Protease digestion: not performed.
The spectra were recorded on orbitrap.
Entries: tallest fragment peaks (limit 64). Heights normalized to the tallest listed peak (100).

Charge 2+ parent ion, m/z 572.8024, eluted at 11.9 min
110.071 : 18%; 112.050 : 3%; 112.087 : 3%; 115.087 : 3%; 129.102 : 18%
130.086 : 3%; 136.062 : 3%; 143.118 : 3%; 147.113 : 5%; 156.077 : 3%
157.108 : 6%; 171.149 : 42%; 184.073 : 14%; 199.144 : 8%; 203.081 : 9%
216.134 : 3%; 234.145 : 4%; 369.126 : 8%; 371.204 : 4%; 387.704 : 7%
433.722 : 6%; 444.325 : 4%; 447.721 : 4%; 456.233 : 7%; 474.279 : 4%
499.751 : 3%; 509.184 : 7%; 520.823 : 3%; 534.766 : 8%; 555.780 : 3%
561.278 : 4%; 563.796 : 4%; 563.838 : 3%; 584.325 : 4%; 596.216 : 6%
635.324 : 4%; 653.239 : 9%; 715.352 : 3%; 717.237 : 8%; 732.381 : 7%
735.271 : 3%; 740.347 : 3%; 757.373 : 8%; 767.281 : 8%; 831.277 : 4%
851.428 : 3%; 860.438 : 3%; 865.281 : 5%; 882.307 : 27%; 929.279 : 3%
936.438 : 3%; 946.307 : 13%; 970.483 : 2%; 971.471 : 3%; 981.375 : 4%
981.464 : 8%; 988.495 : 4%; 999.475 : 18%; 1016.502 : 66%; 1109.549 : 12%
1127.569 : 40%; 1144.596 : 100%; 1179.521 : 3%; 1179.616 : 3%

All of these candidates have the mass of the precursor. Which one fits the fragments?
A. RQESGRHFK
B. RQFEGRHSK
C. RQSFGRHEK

Answer: B (RQFEGRHSK). Matching the b and y ions to the spectrum gives 5 for A, 10 for B and 5 for C.

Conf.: 0.99
Peak annotations: imm(H) = 110.071; imm(R-17) = 112.087; y1-18 = 129.102; y1-17 = 130.086; y1 = 147.113; y2-18 = 216.134; y2 = 234.145; y3 = 371.204; b6(2+) = 387.704; b7-17(2+) = 447.721; b7(2+) = 456.233; b8(2+) = 499.751; b4 = 561.278; precursor-18(2+) = 563.796; y5 = 584.325; b6-17 = 757.373; y7 = 860.438; y8-18 = 970.483; y8-17 = 971.471; b8-17 = 981.464; y8 = 988.495; precursor = 1144.596